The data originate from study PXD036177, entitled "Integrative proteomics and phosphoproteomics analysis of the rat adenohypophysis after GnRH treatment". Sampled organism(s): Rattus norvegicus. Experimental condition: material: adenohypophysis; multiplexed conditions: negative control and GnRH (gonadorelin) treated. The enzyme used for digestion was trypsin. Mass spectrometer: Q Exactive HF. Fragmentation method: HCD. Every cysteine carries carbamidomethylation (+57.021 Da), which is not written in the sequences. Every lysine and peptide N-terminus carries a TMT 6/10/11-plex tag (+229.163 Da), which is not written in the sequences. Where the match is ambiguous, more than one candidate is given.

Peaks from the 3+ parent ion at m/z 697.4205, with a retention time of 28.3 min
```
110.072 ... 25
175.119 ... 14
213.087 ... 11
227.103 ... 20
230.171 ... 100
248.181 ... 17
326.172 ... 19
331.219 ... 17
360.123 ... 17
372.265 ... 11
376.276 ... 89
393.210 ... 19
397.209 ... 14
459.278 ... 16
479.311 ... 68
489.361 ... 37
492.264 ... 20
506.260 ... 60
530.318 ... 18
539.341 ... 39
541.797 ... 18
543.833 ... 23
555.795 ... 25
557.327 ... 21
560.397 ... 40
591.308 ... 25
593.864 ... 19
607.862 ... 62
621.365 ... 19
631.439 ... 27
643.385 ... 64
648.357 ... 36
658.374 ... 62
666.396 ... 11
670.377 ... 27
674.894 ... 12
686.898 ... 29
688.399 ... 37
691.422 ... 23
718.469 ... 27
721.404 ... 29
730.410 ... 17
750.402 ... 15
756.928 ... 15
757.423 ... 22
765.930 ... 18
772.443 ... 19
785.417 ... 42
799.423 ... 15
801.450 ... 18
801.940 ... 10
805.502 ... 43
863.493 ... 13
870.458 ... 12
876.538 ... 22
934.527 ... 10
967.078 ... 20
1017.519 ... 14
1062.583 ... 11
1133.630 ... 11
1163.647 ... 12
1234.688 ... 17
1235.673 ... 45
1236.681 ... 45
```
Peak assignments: tag ion at 230.171; b3^2 at 372.265; y1 at 376.276; b5^2 at 479.311; y2 at 489.361; b6^2 at 543.833; y3 at 560.397; b7^2 at 607.862; y4 at 631.439; b8^2 at 643.385; b9^2 at 686.898; precursor-H2O^3 at 691.422; y5 at 718.469; b10-H2O^2 at 721.404; b10^2 at 730.410; b11-H2O^2 at 756.928; b11-NH3^2 at 757.423; b11^2 at 765.930; b12^2 at 801.450; y6 at 805.502; y7 at 876.538; y9 at 1133.630
Best candidate: KGVVDEQASSAALK
Est. probability: 99%
Other contenders: none in contention
Modifications: only the fixed ones
Molecular formula: C83[13C]12H163N20[15N]3O28
Calculated monoisotopic mass: 2089.2352 Da
Error: +2.2 ppm
Matched intensity: 46%
Bonds covered: 10 of 13
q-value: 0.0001
Precursor neutral mass: 2089.240 Da
Residues whose order the peaks leave open: K1-V3, V4-D5